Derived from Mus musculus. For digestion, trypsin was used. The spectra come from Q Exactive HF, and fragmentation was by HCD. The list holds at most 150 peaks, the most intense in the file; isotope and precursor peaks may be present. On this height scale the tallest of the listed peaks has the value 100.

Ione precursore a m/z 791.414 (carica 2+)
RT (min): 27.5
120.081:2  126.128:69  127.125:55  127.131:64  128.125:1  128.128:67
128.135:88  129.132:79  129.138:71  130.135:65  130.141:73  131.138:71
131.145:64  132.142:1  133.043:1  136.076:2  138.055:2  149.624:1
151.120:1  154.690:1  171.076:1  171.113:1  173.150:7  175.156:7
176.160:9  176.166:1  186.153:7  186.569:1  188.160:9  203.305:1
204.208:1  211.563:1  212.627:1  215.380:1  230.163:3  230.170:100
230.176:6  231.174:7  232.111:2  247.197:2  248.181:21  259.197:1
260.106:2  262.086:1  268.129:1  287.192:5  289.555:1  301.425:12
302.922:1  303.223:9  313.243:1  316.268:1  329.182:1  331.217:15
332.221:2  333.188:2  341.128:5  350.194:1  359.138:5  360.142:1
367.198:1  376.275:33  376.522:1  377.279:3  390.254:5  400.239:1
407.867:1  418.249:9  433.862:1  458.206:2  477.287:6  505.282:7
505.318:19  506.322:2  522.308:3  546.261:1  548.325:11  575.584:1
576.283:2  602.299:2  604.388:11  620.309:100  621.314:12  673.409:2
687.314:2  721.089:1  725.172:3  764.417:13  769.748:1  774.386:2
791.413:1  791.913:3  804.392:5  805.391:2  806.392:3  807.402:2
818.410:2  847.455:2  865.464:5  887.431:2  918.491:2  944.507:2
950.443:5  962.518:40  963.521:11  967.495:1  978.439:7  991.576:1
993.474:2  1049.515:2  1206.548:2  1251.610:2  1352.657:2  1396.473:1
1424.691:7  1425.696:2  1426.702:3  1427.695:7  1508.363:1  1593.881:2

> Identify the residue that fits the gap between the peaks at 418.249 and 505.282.
Gap: 87.033 | Match: serine (S) | Residue mass: 87.032

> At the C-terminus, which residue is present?
The residue is lysine (K).

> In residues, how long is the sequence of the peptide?
10 amino acid residues.

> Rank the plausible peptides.
[+229.1629]-TSSDPTC[+57.0215]VEK[+229.1629]
Chance of being right: 99%

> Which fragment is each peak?
620.309 is b4, 230.170 is intact tag, 128.135 is tag reporter, 129.132 is tag reporter, 130.141 is tag reporter, 131.138 is tag reporter, 129.138 is tag reporter, 126.128 is tag reporter, 128.128 is tag reporter, 130.135 is tag reporter, 131.145 is tag reporter, 127.131 is tag reporter, 127.125 is tag reporter, 962.518 is y6, 376.275 is y1, 505.318 is y2, 331.217 is b1, 764.417 is y4, 621.314 is b4 13C, 604.388 is y3, 963.521 is y6 13C, 418.249 is b2, 303.223 is a1, 978.439 is b7, 505.282 is b3, 231.174 is intact tag 13C, 477.287 is a3, 359.138 is internal-PTC[+57.0215], 341.128 is internal-PTC[+57.0215]-H2O, 950.443 is a7, 390.254 is a2, 865.464 is y5, 791.913 is parent++ 13C, 377.279 is y1 13C, 818.410 is b6, 232.111 is internal-C[+57.0215]V-CO, 602.299 is b4-H2O, 944.507 is y6-H2O, 458.206 is internal-PTC[+57.0215]V, 506.322 is y2 13C, 847.455 is y5-H2O, 260.106 is internal-C[+57.0215]V, 1251.610 is y9, 332.221 is b1 13C, 1206.548 is b9, 791.413 is parent++, 133.043 is immonium C(cam), 132.142 is tag reporter 13C, 128.125 is tag reporter, 360.142 is internal-PTC[+57.0215] 13C, 400.239 is b2-H2O, 262.086 is internal-TC[+57.0215]

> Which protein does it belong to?
Exportin-1 (Xpo1, Q6P5F9), residues 113 to 122.

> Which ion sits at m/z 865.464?
Peak m/z 865.464 -> y5: the last 5 residues (TCVEK), charge 1+.

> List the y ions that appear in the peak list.
y1, y2, y3, y4, y5, y6 and y9.

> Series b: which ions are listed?
b1, b2, b3, b4, b6, b7 and b9.